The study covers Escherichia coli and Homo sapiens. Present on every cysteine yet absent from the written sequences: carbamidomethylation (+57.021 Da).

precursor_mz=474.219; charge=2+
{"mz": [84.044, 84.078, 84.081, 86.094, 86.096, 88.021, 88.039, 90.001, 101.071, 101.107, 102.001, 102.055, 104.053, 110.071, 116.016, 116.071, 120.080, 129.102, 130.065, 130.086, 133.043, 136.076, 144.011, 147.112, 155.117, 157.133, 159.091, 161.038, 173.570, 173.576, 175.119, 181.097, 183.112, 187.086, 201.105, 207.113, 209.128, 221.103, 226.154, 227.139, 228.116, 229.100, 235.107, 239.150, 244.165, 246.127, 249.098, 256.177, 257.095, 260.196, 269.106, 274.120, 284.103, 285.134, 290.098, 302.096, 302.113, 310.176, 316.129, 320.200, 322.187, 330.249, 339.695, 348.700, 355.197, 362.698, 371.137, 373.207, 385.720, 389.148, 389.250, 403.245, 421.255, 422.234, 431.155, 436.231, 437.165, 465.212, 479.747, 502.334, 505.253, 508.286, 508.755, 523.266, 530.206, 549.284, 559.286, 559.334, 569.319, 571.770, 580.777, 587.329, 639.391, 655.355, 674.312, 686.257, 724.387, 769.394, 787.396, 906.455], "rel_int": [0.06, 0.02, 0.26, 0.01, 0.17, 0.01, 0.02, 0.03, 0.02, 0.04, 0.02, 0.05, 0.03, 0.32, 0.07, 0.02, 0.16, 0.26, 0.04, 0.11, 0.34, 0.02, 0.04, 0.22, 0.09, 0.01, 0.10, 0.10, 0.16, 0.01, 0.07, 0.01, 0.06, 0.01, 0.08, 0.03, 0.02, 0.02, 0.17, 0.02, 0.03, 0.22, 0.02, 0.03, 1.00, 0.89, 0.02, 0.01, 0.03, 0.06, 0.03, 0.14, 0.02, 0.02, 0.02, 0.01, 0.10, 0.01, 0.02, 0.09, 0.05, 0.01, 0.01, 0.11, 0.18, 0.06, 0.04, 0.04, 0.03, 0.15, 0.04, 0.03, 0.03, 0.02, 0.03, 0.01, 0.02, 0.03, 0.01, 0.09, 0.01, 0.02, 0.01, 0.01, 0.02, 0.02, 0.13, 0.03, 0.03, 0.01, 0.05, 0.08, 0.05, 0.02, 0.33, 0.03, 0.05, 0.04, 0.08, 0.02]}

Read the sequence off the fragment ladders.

For the precursor at m/z 474.219 in charge state 2+, the neutral mass is 946.423 Da.

For the y series, read from the C-terminus and start from water plus a proton (19.018):
y1 147.112: +128.094 = K
y2 244.165: +97.053 = P
y3 373.207: +129.042 = E
y4 559.286: +186.079 = W
y5 674.312: +115.026 = D
y6 787.396: +113.084 = L/I
Subtract the last y ion from the whole peptide (MH+): 160.03 = C(+57.02)

Take a proton (1.007) as the start and read the b series from the N-terminus:
b2 274.120: +273.113 = a gap consistent with C(+57.02) + L/I, or S + W
b3 389.148: +115.028 = D

The peptide matched here is CLDWEPK; its mass is calculated as 946.422 Da. Caveat: nothing in these steps tells L from I.

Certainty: 99%
Peak assignments:
244.17,y_2+
246.13,a_2+
133.04,a_1+
674.31,y_5+
129.10,y_1-H2O+
84.08,K-NH3 immonium
147.11,y_1+
355.20,y_3-H2O+
86.10,L/I immonium
226.15,y_2-H2O+
389.15,b_3+
274.12,b_2+
559.29,y_4+
130.09,y_1-NH3+
159.09,W immonium
302.11,internal-DW
787.40,y_6+
84.04,E-H2O immonium
102.06,E immonium
373.21,y_3+
101.11,K immonium
371.14,b_3-H2O+
431.16,internal-DWE
465.21,precursor-H2O++
686.26,b_5-H2O+
227.14,y_2-NH3+
316.13,internal-WE
88.04,D immonium